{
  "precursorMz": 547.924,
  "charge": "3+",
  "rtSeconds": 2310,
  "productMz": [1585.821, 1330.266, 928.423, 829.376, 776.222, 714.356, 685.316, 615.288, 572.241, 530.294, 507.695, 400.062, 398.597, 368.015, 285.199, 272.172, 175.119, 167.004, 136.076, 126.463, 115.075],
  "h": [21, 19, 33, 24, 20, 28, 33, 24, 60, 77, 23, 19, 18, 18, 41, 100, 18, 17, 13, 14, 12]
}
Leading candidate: DRDANIQDVNNDPR
ID confidence: very high
PTMs: none | Elemental formula: C64H104N24O27 | Monoisotopic mass: 1640.7503 Da | Backbone bonds with an ion: 7 of 13 | Observed mass: 1640.750 Da
Peak identities: 175.119 (y1); 272.172 (y2); 615.288 (y5); 714.356 (y6); 829.376 (y7); 572.241 (b5); 685.316 (b6); 928.423 (b8)

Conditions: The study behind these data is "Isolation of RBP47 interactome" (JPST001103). The sample was sourced from Arabidopsis thaliana. Recorded for this sample: material: leaf; extract: anti-GFP immunoprecipitate, on-bead tryptic digest. The peptides result from digestion with trypsin. MS/MS acquired on LTQ Orbitrap.